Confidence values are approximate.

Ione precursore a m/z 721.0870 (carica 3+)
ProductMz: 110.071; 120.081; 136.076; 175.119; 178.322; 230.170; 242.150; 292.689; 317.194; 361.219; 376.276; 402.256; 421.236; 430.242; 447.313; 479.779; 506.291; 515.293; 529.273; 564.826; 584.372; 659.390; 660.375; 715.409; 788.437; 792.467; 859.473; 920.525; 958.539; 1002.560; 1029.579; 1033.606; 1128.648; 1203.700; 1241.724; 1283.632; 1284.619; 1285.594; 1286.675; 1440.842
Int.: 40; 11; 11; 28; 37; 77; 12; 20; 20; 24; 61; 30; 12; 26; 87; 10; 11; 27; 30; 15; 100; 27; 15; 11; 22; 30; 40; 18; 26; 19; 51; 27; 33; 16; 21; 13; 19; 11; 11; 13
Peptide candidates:
1. SK[+229.1629]VDEAVAVLQAHHAK[+229.1629] [secure]
Modifications: a TMT 6/10/11-plex tag on K2 and a TMT 6/10/11-plex tag on K16 | Theoretical neutral mass: 2160.2421 Da | Intensity explained: 76% | Backbone bonds with an ion: 12 of 15 | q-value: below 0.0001 | Taxon: Homo sapiens | Precursor neutral mass: 2160.239 Da
Fragment matches: 110.071 -> imm(H), 230.170 -> whole tag, 242.150 -> int. LQ, 292.689 -> y3++, 361.219 -> y4++, 376.276 -> y1, 421.236 -> b6-H2O++, 430.242 -> b6++, 447.313 -> y2, 479.779 -> b7++, 506.291 -> b8-H2O++, 515.293 -> b8++, 564.826 -> b9++, 584.372 -> y3, 659.390 -> b4, 715.409 -> precursor-NH3+++, 788.437 -> b5, 792.467 -> y5, 859.473 -> b6, 920.525 -> y6, 958.539 -> b7, 1029.579 -> b8, 1033.606 -> y7, 1128.648 -> b9, 1241.724 -> b10, 1440.842 -> b12

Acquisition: Source species: Homo sapiens. Sample conditions: material: cultured cells. Protein cleavage by trypsin. Spectra from Orbitrap Fusion Lumos, fragmentation method HCD.